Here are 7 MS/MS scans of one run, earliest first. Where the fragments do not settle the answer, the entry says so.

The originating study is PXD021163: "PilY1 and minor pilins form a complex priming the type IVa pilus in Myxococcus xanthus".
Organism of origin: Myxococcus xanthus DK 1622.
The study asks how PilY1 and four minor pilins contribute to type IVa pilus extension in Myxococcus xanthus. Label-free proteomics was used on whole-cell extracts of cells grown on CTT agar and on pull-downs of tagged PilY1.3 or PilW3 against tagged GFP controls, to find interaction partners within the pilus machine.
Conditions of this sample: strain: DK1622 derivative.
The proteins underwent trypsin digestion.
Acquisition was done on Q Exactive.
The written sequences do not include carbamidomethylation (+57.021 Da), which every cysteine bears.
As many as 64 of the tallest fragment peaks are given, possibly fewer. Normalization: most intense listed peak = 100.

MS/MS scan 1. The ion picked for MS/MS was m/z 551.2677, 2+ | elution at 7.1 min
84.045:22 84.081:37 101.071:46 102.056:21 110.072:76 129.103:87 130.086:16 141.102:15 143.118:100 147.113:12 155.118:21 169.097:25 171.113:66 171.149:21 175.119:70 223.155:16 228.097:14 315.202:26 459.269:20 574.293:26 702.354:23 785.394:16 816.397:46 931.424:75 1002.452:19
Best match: VADNQDNAVR [confident]
Calculated monoisotopic mass: 1100.5210 Da; Precursor error: -0.2 ppm; Bonds covered: 7 of 9
Peak identities:
mz,ion
84.045,Imm-Q-NH3
101.071,Imm-Q
143.118,a2+
171.113,b2+
175.119,y1+
459.269,y4+
574.293,y5+
702.354,y6+
816.397,y7+
931.424,y8+
1002.452,y9+

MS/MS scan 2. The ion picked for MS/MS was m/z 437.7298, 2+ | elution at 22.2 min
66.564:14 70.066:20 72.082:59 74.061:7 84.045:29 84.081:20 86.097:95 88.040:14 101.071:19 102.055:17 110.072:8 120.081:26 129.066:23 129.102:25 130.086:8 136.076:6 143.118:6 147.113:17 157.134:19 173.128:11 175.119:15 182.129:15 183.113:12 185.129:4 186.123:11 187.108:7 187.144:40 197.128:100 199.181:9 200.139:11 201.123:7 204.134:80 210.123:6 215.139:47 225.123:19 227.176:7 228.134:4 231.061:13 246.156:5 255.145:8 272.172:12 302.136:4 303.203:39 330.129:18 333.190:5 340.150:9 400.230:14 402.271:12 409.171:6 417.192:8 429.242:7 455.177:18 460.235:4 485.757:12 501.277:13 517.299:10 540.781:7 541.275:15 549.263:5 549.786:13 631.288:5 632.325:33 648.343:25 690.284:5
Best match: EIDDVVGK [possible]; else ELDDVVGK [possible]
The I/L forms fit the peaks equally well.
Peak identities under the best match:
mz,ion
72.082,Imm-V
84.045,Imm-E-H2O
84.081,Imm-K-NH3
86.097,Imm-L/I
88.040,Imm-D
102.055,a1+
129.102,y1-H2O+
130.086,y1-NH3+
147.113,y1+
186.123,y2-H2O+
187.108,y2-NH3+
204.134,y2+
215.139,a2+
225.123,b2-H2O+
231.061,int. DD
303.203,y3+
330.129,int. DDV
340.150,b3-H2O+
402.271,y4+
455.177,b4-H2O+
517.299,y5+
632.325,y6+

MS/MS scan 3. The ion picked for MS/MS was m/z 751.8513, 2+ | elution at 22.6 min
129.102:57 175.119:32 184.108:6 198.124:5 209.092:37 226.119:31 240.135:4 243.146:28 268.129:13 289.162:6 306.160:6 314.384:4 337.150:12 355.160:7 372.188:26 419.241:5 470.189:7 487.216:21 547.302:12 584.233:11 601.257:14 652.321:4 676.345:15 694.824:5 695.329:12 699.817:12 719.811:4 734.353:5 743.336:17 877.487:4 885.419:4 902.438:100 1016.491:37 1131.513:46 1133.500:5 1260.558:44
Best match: NKEDNPEEGALMR [confident]
Calculated monoisotopic mass: 1501.6831 Da; Precursor error: +3.3 ppm; Bonds covered: 10 of 12
Peak identities:
mz,ion
175.119,y1+
226.119,b2-NH3+
243.146,b2+
306.160,y2+
355.160,b3-NH3+
372.188,b3+
419.241,y3+
470.189,b4-NH3+
487.216,b4+
547.302,y5+
584.233,b5-NH3+
601.257,b5+
676.345,y6+
694.824,y12++
743.336,prec-NH3++
885.419,y8-NH3+
902.438,y8+
1016.491,y9+
1131.513,y10+
1260.558,y11+

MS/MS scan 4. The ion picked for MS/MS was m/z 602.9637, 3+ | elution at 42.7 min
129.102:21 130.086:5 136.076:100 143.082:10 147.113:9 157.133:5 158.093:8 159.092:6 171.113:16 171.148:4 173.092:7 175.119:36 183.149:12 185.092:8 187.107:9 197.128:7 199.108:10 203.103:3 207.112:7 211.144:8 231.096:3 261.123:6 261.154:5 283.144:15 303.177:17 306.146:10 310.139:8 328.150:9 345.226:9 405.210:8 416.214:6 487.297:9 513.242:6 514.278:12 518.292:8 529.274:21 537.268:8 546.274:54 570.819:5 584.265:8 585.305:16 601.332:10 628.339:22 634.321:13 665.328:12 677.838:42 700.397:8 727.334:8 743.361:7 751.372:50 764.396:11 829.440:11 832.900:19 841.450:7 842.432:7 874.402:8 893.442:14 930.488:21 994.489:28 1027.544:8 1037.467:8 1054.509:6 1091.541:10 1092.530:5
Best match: AAYFSGRPDVDVPEQR [confident]
Calculated monoisotopic mass: 1805.8697 Da; Precursor error: -0.2 ppm; Bonds covered: 11 of 15
Peak identities:
mz,ion
136.076,Imm-Y
143.082,b2+
158.093,y1-NH3+
175.119,y1+
197.128,int. VP
303.177,y2+
306.146,b3+
529.274,y4+
628.339,y5+
634.321,y11++
677.838,y12++
743.361,y6+
751.372,y13++
832.900,y14++
842.432,y7+
1054.509,y9+

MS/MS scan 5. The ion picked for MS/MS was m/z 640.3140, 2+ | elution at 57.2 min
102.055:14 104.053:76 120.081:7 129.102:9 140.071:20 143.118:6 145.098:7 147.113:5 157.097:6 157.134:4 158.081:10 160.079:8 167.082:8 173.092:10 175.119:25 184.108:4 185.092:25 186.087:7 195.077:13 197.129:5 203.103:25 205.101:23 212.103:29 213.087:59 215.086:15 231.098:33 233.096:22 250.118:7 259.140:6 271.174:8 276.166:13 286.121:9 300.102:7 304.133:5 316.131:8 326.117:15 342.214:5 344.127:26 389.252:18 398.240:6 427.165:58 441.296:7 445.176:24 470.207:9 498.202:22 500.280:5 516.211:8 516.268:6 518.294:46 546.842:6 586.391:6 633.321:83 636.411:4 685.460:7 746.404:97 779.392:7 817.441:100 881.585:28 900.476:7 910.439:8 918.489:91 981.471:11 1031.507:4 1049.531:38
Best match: ETMTALDELTR [confident]
Calculated monoisotopic mass: 1278.6126 Da; Precursor error: +0.7 ppm; Bonds covered: 9 of 10
Peak identities:
mz,ion
102.055,a1+
104.053,Imm-M
145.098,int. TA-CO
173.092,int. TA
175.119,y1+
203.103,a2+
205.101,int. TM-CO
213.087,b2-H2O+
215.086,int. TM-H2O
231.098,b2+
233.096,int. TM
259.140,y2-NH3+
276.166,y2+
286.121,int. MTA-H2O
304.133,int. MTA
344.127,b3-H2O+
389.252,y3+
445.176,b4-H2O+
500.280,y4-H2O+
516.211,b5-H2O+
516.268,y9-H2O++
518.294,y4+
633.321,y5+
746.404,y6+
817.441,y7+
900.476,y8-H2O+
918.489,y8+
1049.531,y9+

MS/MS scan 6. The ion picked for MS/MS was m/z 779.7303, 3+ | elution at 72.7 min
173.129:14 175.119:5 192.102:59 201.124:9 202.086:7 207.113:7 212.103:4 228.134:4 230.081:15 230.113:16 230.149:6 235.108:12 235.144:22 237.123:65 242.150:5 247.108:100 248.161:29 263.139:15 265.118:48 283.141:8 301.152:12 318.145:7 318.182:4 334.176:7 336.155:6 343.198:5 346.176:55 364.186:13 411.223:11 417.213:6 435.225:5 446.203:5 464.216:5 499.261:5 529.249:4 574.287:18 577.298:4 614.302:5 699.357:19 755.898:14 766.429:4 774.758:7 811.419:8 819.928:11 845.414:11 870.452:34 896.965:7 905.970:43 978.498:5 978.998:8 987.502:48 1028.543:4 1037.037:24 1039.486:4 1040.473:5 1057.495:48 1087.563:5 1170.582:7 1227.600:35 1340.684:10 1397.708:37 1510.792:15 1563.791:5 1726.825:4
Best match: YTVYATQLGLGLPDRDYYTK [confident]
Calculated monoisotopic mass: 2336.1689 Da; Precursor error: +0.1 ppm; Bonds covered: 16 of 19
Peak identities:
mz,ion
173.129,int. TV-CO
201.124,int. TV
207.113,int. YA-CO
212.103,int. TQ-H2O
228.134,int. GLG
230.113,int. TQ
230.149,y2-H2O+
235.108,int. YA
235.144,int. VY-CO
237.123,a2+
242.150,int. QL
247.108,b2-H2O+
248.161,y2+
263.139,int. VY
265.118,b2+
283.141,int. ATQ-H2O
301.152,int. ATQ
334.176,int. VYA
336.155,y5-H2O++
343.198,int. TQL
346.176,b3-H2O+
364.186,b3+
411.223,y3+
435.225,int. TVYA
464.216,int. YATQ
529.249,y8++
574.287,y4+
614.302,y10++
699.357,y12++
755.898,y13++
811.419,y14-NH3++
819.928,y14++
845.414,y6+
870.452,y15++
896.965,y16-H2O++
905.970,y16++
978.498,y17-H2O++
978.998,y17-NH3++
987.502,y17++
1037.037,y18++
1039.486,y8-H2O+
1040.473,y8-NH3+
1057.495,y8+
1087.563,y19++
1170.582,y9+
1227.600,y10+
1340.684,y11+
1397.708,y12+
1510.792,y13+

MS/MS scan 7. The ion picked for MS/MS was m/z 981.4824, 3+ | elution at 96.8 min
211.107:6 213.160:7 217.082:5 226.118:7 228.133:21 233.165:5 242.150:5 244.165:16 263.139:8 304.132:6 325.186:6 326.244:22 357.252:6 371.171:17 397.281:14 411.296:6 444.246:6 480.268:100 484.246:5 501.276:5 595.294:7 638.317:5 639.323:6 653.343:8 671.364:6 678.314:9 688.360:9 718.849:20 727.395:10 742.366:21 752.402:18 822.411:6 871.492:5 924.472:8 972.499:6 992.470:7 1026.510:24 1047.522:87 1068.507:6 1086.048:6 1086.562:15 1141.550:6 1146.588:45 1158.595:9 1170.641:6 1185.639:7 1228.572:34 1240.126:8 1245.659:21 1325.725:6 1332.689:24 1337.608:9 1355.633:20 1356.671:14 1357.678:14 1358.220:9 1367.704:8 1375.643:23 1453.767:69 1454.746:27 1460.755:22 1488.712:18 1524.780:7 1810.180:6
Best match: VPQQWLDGSGADTVLFSDGGGLFDPAHR [probable]
Calculated monoisotopic mass: 2941.3995 Da; Precursor error: +8.8 ppm; Bonds covered: 14 of 27
Peak identities:
mz,ion
228.133,int. GGL
325.186,b3+
480.268,y4+
595.294,y5+
639.323,b5+
653.343,int. PQQWL
742.366,y6+
752.402,b6+
924.472,b8+
1026.510,y10+
1068.507,b10+
1141.550,y11+
1228.572,y12+
1337.608,b13-H2O+
1355.633,b13+
1375.643,y13+
1488.712,y14+
Probable second peptide in the scan: WTTLQSVVPQFLENSGR (2+), giving y7+ 822.411, y9+ 1047.522, y10+ 1146.588, y11+ 1245.659, y12+ 1332.689, y13+ 1460.755